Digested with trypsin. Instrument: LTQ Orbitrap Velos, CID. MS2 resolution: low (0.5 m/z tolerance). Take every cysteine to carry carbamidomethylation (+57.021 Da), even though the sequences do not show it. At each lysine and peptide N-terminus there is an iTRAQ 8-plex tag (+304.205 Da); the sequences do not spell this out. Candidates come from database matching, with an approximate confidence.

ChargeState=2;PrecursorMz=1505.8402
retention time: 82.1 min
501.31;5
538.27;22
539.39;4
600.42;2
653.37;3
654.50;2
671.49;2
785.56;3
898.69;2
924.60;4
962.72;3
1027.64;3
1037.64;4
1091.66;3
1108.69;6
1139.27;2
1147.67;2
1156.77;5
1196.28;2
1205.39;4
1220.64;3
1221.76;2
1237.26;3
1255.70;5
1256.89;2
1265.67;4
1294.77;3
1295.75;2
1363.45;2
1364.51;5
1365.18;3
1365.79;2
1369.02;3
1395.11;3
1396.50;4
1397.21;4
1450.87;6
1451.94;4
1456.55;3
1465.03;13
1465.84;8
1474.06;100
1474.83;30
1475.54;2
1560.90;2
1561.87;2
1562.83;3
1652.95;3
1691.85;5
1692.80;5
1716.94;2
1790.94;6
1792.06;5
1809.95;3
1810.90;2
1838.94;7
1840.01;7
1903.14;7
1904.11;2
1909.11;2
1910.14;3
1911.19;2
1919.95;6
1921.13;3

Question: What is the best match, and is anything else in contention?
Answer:
* IM[+15.9949]VANIEEVLQRGEALSALDSK [99%]

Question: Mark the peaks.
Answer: y2 at 538.27, y3 at 653.37, y6 at 924.60, y7 at 1037.64, y8 at 1108.69, y10 at 1294.77, y11 at 1450.87, y13 at 1691.85, y14 at 1790.94, y15 at 1919.95, b6 at 962.72, b12 at 1716.94, y2 13C at 539.39, y10 13C at 1295.75, y11 13C at 1451.94, y13 13C at 1692.80, y14 13C at 1792.06, y15 13C at 1921.13

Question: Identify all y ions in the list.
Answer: y2, y3, y6, y7, y8, y10, y11, y13, y14 and y15.